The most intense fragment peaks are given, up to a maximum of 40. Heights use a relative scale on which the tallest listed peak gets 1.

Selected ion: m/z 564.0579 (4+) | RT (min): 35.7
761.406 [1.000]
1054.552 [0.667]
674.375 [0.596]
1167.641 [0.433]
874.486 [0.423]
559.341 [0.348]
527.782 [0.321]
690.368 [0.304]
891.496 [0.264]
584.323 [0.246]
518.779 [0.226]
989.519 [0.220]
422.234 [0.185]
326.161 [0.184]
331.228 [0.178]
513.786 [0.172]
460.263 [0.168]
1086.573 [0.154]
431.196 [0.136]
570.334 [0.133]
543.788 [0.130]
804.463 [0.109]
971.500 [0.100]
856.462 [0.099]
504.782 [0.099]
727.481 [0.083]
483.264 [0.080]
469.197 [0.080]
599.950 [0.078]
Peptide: KK(+57.02)FETLSYLPDLSDVELAK
Probability correct: 0.25
Other contenders: K(+57.02)KFETLSYLPDLSDVELAK (confidence 0.20); (+57.02)-KKFETLSYLPDLSDVELAK (confidence 0.10); KKFE(+57.02)TLSYLPDLSDVELAK (confidence 0.10)
The site of the modification is ambiguous.
Observed mass: 2252.202 Da
What each peak is, taking the likeliest candidate: 331.228 y3 | 422.234 b10+++ | 518.779 b8-H2O++ | 527.782 b8++ | 543.788 y10++ | 559.341 y5 | 584.323 b9++ | 674.375 y6 | 690.368 b11++ | 761.406 y7 | 804.463 b6 | 856.462 y8-H2O | 874.486 y8 | 891.496 b7 | 971.500 y9-H2O | 989.519 y9 | 1054.552 b8 | 1086.573 y10 | 1167.641 b9

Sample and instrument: Sample origin: Arabidopsis thaliana. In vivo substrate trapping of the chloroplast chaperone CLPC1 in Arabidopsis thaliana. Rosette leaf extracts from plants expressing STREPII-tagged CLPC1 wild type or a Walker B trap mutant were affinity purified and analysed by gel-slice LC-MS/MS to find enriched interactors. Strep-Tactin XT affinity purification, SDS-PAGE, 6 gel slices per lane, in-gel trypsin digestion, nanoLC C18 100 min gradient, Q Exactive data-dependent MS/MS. Sample details: material: rosette leaf, StrepTactin affinity eluate. Enzyme used for proteolysis: trypsin. Measurements were performed with Q Exactive as the instrument.